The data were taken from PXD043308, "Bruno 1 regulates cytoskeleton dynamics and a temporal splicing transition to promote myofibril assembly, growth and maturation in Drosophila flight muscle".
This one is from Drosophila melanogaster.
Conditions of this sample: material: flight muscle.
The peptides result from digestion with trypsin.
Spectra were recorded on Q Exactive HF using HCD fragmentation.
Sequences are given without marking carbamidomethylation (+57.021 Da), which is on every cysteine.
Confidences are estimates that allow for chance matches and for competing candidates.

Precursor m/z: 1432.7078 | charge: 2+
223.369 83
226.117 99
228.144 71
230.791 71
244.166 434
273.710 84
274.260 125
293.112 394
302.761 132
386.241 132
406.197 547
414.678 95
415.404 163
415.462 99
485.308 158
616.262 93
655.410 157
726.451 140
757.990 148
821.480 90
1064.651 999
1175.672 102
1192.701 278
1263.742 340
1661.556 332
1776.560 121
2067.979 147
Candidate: YELLFMDDDDSSGLAQPQIAAVVAAPK - highly likely, 90%
Molecular formula: C127H198N30O43S | Calculated mass: 2863.3950 Da | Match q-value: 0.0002 | Order not fixed by the main ion series: Y1-E2, L4-L14, P17-I19, A21-V22, P26-K27
What each peak is:
internal QP	226.117
y2	244.166
b2	293.112
y4	386.241
b3	406.197
y5	485.308
y7	655.410
y8	726.451
y11	1064.651
y12-NH3	1175.672
y12	1192.701
y13	1263.742